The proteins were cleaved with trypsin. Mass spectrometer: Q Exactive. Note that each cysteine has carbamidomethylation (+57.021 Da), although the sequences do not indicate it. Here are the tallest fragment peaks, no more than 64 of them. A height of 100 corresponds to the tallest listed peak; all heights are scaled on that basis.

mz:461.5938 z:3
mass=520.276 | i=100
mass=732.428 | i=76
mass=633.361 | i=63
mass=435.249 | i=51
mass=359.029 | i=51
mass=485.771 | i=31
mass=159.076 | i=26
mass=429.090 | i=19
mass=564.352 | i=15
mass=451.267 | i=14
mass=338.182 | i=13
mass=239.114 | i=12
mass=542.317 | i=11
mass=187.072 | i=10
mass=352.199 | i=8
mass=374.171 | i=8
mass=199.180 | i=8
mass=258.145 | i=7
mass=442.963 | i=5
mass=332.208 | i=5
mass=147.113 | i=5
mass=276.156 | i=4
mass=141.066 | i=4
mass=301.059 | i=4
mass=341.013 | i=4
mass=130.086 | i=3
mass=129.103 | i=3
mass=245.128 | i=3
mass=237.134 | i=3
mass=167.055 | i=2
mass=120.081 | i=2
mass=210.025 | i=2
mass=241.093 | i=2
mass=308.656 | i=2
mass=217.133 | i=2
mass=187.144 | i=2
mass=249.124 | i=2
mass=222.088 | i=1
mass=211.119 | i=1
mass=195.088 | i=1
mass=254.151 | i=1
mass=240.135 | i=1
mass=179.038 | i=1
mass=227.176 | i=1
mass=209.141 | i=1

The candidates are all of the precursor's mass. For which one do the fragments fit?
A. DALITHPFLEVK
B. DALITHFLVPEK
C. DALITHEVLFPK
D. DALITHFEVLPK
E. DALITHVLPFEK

It is E, DALITHVLPFEK.

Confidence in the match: 99%
Peak annotations: 120.081 [imm(F)], 129.103 [y1-H2O], 130.086 [y1-NH3], 147.113 [y1], 159.076 [a2], 187.072 [b2], 199.180 [LI-CO internal], 209.141 [HV-CO internal], 211.119 [TH-CO internal], 217.133 [PF-CO internal], 227.176 [LI internal], 237.134 [HV internal], 239.114 [TH internal], 245.128 [PF internal], 258.145 [y2-H2O], 276.156 [y2], 338.182 [THV internal], 352.199 [ITH internal], 374.171 [PFE internal], 435.249 [y7^2], 451.267 [ITHV internal], 485.771 [y8^2], 520.276 [y4], 542.317 [y9^2], 633.361 [y5], 732.428 [y6]